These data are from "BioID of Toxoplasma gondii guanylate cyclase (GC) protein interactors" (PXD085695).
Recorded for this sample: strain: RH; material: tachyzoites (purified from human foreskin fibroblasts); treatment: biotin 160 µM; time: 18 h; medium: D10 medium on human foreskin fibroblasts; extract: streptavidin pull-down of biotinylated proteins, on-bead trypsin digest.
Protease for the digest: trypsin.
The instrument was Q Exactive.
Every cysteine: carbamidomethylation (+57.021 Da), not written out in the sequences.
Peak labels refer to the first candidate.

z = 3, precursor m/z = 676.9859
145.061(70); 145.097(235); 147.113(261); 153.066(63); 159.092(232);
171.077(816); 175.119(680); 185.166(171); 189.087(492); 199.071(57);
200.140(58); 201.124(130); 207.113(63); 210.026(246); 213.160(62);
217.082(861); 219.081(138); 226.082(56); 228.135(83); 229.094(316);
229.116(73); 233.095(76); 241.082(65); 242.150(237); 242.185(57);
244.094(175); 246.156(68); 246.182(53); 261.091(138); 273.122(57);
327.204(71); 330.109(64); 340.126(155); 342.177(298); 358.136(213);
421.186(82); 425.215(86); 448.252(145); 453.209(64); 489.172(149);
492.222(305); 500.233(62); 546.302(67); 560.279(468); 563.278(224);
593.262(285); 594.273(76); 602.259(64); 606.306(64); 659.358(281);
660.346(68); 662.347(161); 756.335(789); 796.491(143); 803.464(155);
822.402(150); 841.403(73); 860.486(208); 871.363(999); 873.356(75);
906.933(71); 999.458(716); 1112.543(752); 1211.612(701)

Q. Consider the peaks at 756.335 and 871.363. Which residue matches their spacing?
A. The two peaks differ by 115.028; this matches aspartate (D), residue mass 115.027.

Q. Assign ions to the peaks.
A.
175.119  y1 +R
421.186  y3 +MD
492.222  y4 +A
756.335  y6 +YT
871.363  y7 +D
999.458  y8 +K
500.233  y8^2+
1112.543  y9 +I
1211.612  y10 +V
606.306  y10^2+
906.933  y15^2+
217.082  b2 +TD
273.122  y2-NH3
199.071  b2-H2O
330.109  b3-H2O
189.087  a2
185.166  int. IV-CO
200.140  int. NI-CO
213.160  int. IV
226.082  int. EN-H2O
228.135  int. NI
229.094  int. NN
233.095  int. ME-CO
242.185  int. IK
244.094  int. EN
261.091  int. ME
327.204  int. NIV
340.126  int. ENN-H2O
342.177  int. NNI
358.136  int. ENN

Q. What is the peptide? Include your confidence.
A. TDMENNIVIKDYTAMDR 99%

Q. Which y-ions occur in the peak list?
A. y1, y3, y4, y6, y7, y8, y9, y10 and y15.

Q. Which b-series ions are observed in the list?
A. b2.